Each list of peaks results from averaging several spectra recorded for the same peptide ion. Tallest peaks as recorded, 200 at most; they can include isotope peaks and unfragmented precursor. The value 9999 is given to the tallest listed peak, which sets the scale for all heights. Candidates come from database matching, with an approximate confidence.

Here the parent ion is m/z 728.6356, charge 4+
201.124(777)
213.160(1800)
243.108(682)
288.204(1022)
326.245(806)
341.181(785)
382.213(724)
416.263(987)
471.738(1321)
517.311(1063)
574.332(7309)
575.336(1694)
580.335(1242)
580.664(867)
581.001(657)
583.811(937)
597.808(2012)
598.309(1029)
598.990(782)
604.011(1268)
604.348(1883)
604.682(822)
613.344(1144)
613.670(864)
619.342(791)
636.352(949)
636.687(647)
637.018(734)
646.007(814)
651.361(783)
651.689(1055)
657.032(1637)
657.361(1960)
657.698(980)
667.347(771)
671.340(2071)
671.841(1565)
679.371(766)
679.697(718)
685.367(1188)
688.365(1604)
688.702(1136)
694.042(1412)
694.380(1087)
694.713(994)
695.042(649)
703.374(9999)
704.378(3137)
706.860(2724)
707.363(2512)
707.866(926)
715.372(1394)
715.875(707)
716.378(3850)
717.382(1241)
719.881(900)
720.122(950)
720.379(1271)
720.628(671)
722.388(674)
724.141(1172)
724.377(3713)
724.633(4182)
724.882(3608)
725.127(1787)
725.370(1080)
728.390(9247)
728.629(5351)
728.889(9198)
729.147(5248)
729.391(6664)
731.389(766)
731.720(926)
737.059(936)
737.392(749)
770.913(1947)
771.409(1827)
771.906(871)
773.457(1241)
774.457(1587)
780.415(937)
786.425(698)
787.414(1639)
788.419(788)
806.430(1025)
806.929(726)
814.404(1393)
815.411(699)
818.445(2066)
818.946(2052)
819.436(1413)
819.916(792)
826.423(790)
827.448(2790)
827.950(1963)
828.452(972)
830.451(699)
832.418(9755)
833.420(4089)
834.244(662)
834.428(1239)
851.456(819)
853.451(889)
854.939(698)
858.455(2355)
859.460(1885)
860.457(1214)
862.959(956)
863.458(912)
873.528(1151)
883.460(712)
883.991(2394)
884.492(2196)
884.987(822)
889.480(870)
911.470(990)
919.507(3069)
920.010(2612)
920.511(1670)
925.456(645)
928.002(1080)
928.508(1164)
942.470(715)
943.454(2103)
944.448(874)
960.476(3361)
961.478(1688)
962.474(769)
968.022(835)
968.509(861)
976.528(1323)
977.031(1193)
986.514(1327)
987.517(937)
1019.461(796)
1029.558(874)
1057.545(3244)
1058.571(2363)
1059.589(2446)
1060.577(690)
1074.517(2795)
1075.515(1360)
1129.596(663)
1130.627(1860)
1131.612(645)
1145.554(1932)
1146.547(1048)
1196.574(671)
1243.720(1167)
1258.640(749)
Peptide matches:
- MIRISDAAQAHFAKLLANQEEGTQIR: 99%
PTMs: none; Calculated monoisotopic mass: 2910.5134 Da; Share of listed intensity explained: 71%; Bond coverage: 20 of 25; Residues the ladder does not order: M1-R3, I4-D6, I25-R26
Fragment annotation:
mz,ion
201.12,b3++
243.11,int(NQ)
288.20,y2
416.26,y3
471.74,y8-H2O++
517.31,y4
574.33,y5
575.34,y5 13C
597.81,b11++
598.31,b11++ 13C
613.34,b17+++
613.67,b17+++ 13C
651.36,b18+++
651.69,b18+++ 13C
671.34,b12++
671.84,b12++ 13C
685.37,y18+++
694.04,b19+++
694.38,b19+++ 13C
694.71,b19+++ 13C2
695.04,b19+++ 13C3
703.37,y6
704.38,y6 13C
706.86,b13++
707.36,b13++ 13C
707.87,b13++ 13C2
716.38,b6
717.38,b6 13C
724.14,precursor-H2O++++
724.38,precursor-NH3++++
724.63,precursor-NH3++++ 13C
724.88,precursor-NH3++++ 13C2
725.13,precursor-NH3++++ 13C3
728.63,precursor++++
728.89,precursor++++ 13C
729.15,precursor++++ 13C2
729.39,precursor++++ 13C3
737.06,b20+++
737.39,b20+++ 13C
770.91,b14++
771.41,b14++ 13C
771.91,b14++ 13C2
787.41,b7
788.42,b7 13C
814.40,y7-H2O
815.41,y7-H2O 13C
818.45,b15-H2O++
818.95,b15-H2O++ 13C
819.44,b15-H2O++ 13C2
827.45,b15++
827.95,b15++ 13C
828.45,b15++ 13C2
830.45,a8
832.42,y7
833.42,y7 13C
834.43,y7 13C2
858.46,b8
859.46,b8 13C
860.46,b8 13C2
883.99,b16++
884.49,b16++ 13C
884.99,b16++ 13C2
919.51,b17++
920.01,b17++ 13C
920.51,b17++ 13C2
928.00,y16++
928.51,y16++ 13C
942.47,y8-H2O
943.45,y8-NH3
944.45,y8-NH3 13C
960.48,y8
961.48,y8 13C
962.47,y8 13C2
968.02,b18-NH3++
968.51,b9-H2O
976.53,b18++
977.03,b18++ 13C
986.51,b9
987.52,b9 13C
1029.56,a10
1057.55,b10
1074.52,y9
1075.52,y9 13C
1145.55,y10
1146.55,y10 13C
1258.64,y11

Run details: The sample was obtained from Escherichia coli. Fragmentation method: HCD.